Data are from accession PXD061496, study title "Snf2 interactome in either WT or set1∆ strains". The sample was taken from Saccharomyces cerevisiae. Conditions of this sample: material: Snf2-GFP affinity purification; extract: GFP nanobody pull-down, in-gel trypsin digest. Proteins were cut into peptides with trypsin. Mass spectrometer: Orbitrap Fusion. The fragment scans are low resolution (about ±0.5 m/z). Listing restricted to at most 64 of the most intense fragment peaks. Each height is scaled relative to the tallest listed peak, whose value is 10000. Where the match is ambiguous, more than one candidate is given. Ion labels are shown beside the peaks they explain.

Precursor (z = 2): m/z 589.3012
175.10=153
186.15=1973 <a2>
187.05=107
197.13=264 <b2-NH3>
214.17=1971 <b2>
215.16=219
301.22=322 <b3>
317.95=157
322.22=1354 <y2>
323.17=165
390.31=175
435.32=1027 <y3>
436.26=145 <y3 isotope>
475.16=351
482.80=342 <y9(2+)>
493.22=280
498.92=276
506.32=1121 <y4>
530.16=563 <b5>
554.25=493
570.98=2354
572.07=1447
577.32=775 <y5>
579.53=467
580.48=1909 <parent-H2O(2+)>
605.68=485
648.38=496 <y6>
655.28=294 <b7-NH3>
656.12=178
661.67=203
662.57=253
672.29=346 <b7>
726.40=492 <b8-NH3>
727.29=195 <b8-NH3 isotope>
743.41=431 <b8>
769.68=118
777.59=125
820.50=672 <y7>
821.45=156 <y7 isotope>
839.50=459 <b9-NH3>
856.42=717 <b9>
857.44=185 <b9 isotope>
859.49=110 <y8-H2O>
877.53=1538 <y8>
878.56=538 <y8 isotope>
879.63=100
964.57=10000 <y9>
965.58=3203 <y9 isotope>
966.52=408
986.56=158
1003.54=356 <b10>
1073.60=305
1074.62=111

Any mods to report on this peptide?
Yes, report carbamidomethylation on D5.

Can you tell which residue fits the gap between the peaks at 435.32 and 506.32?
The residue matching the gap of 71.00 is alanine (A), residue mass 71.04.

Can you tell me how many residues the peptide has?
Peptide length = 11 residues.

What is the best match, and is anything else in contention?
* NVSGD[Carbamidomethyl]AAALFR [0.90]

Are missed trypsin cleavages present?
Count: 0.